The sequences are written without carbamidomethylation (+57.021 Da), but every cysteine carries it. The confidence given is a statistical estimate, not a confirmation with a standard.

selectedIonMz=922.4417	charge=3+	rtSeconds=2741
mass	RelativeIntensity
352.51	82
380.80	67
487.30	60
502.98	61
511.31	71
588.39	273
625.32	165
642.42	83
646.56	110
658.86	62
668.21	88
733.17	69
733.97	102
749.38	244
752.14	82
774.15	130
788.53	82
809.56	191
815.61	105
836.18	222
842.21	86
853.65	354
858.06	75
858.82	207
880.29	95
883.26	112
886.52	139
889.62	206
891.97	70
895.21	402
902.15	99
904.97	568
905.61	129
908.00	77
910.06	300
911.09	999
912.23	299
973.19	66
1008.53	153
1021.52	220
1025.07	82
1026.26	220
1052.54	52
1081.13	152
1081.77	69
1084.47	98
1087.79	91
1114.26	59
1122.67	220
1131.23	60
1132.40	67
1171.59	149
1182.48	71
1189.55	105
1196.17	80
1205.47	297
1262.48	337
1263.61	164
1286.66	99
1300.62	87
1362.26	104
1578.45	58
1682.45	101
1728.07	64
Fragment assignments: y9 at 1021.52, y9^2 at 511.31, y12^2 +AEI at 668.21, y20^2 at 1081.13, y22^2 +M[+15.9949]T at 1205.47, y23^2 +D at 1262.48, y23^3 at 842.21, b6 at 733.17, b10 at 1132.40, b11 +G at 1189.55, b14^2 +IEA at 752.14, y12-H2O^2 at 658.86, y22-H2O^2 at 1196.17, b4-NH3 at 487.30, b11-H2O at 1171.59, y7 or y23-H2O^3 at 836.18, b21^2 or y21-H2O^2 at 1122.67
Interpretation: QIDM[+15.9949]TQNTIAGIEAEIGKANEEMSR (prob. 99%)
Chemical formula: C112H189N33O44S2 | Theoretical neutral mass: 2764.3008 Da | Explained intensity: 24% | Termini: one end was not made by the enzyme | Stretches of unproven order: Q1-I2, M4-T5, N7-A10, I12-E13, E15-I16, G17-R25

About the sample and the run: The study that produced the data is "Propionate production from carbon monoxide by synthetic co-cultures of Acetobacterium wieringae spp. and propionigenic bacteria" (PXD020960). Species listed for the study: Acetobacterium wieringae and Anaerotignum neopropionicum DSM 3847. Conditions of this sample: strain: Acetobacterium wieringae strain JM + Anaerotignum neopropionicum DSM 3847; material: cell pellet; treatment: carbon monoxide with 20 mM acetate; medium: basal medium with 1 mM formate, 0.1 g/L yeast extract, 20 mM acetate, CO/N2/CO2 (50:30:20) headspace; time: day 15; extract: SDS lysate, in-gel trypsin digest; fraction: gel slice 2. Protease for the digest: trypsin. Mass spectrometer: LTQ Orbitrap. Fragmentation method: CID. Low-resolution MS/MS; allow 0.5 m/z on fragment masses.